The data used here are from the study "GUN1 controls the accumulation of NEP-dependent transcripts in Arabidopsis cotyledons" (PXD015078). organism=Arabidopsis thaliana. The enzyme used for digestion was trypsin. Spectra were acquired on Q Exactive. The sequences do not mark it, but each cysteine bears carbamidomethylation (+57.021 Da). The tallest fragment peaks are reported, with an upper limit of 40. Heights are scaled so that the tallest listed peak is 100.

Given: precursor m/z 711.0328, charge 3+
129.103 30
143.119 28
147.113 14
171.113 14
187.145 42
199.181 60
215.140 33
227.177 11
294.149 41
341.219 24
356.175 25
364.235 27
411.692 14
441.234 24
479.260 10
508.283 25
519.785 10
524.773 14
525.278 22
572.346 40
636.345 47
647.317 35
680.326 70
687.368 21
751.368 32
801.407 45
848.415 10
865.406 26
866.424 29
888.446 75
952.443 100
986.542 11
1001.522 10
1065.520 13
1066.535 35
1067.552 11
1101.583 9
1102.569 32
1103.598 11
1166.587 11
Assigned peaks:
mz,ion
147.113,y1 +K
294.149,y2 +M(+15.99)
508.283,y4 +TI
636.345,y6 +GA
751.368,y7 +D
865.406,y8 +N
952.443,y9 +S
1065.520,y10 +I
1166.587,y11 +T
227.177,b2 +LI
364.235,b3 +H
479.260,b4 +D
866.424,b8
1066.535,b10 +VT
129.103,y1-H2O
687.368,y7-CH4SO
801.407,y8-CH4SO
888.446,y9-CH4SO
1001.522,y10-CH4SO
1102.569,y11-CH4SO
848.415,b8-H2O
524.773,b10-H2O 2+
199.181,a2
187.145,int. TI-CO
215.140,int. TI
Interpretation: LIHDDKGSVTISNDGATIM(+15.99)K
Conf.: secure, 99%
Mods: oxidation on M19
Elemental formula: C89H151N25O33S
Precursor error: +6.5 ppm
Backbone bonds with an ion: 13 of 19
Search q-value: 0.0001
From protein: T-complex protein 1 subunit eta (CCT7, Q9SF16)
Protein positions: 51-70
Taxon: Arabidopsis thaliana
Neutral mass: 2130.077 Da
Residues whose order the peaks leave open: D5-S8, G15-A16, T17-I18